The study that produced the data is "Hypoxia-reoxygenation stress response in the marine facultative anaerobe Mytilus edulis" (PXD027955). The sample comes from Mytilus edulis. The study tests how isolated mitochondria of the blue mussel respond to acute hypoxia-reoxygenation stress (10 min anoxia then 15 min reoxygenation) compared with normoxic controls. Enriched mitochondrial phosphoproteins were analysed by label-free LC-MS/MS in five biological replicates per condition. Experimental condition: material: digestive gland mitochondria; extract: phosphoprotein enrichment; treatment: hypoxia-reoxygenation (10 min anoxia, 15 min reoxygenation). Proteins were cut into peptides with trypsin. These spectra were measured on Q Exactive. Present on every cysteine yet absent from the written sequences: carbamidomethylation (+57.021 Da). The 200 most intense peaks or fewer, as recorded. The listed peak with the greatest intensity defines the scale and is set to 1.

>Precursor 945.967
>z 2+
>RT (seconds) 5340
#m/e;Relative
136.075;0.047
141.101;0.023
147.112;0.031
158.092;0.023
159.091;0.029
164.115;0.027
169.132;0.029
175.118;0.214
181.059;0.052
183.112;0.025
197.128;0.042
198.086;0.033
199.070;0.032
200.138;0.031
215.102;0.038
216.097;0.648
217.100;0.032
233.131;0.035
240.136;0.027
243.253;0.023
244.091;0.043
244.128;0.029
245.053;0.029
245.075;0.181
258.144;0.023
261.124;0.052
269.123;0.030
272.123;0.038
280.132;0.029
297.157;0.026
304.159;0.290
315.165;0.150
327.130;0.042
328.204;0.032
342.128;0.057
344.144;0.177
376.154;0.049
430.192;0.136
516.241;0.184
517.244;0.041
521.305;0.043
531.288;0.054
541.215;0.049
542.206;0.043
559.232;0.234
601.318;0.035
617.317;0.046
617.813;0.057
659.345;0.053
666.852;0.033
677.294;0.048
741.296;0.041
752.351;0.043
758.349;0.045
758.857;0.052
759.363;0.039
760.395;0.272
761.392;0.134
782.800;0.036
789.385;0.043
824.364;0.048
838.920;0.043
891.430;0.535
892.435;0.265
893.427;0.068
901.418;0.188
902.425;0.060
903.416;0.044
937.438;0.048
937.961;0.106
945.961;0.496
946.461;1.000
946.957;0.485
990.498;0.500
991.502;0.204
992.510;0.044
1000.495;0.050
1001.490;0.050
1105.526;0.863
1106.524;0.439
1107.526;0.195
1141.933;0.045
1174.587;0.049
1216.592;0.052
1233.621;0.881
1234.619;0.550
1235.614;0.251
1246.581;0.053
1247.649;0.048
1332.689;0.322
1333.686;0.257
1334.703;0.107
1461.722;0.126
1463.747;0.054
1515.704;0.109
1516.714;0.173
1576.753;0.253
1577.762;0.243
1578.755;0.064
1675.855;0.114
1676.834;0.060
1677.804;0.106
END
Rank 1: SQVDEVKDVMTQNIER
Certainty: very high
PTMs: none; Molecular formula: C77H131N23O30S; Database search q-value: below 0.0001; Precursor neutral mass: 1889.919 Da; Residues the ladder does not order: S1-Q2, N13-I14
Ion assignments: 158.09 -> y1-NH3, 175.12 -> y1, 198.09 -> b2-H2O, 199.07 -> b2-NH3, 215.10 -> VD internal, 216.10 -> b2, 217.10 -> b2 iso1, 244.13 -> KD internal, 245.08 -> DE internal, 297.16 -> b3-H2O, 304.16 -> y2, 315.17 -> b3, 344.14 -> VDE internal, 430.19 -> b4, 531.29 -> y4, 541.22 -> b5-H2O, 542.21 -> b5-NH3, 559.23 -> b5, 617.32 -> y10²⁺, 617.81 -> y10²⁺ iso1, 659.35 -> y5, 666.85 -> y11²⁺, 760.40 -> y6, 761.39 -> y6 iso1, 891.43 -> y7, 892.44 -> y7 iso1, 893.43 -> y15-H2O²⁺, 901.42 -> b8, 902.43 -> b8 iso1, 937.44 -> prec-NH3²⁺, 945.96 -> prec²⁺, 946.46 -> prec²⁺ iso1, 946.96 -> prec²⁺ iso2, 990.50 -> y8, 991.50 -> y8 iso1, 992.51 -> y8 iso2, 1000.50 -> b9, 1001.49 -> b9 iso1, 1105.53 -> y9, 1106.52 -> y9 iso1, 1107.53 -> y9 iso2, 1216.59 -> y10-NH3, 1233.62 -> y10, 1234.62 -> y10 iso1, 1235.61 -> y10 iso2, 1332.69 -> y11, 1333.69 -> y11 iso1, 1461.72 -> y12, 1576.75 -> y13, 1577.76 -> y13 iso1, 1578.76 -> y13 iso2
Likely also present: M[Oxidation]LDPEDMVNSVKPDER, 2+, precursor 945.93. Ions: 261.12 -> b2, 376.15 -> b3, 516.24 -> y4, 1174.59 -> y10, 1515.70 -> y13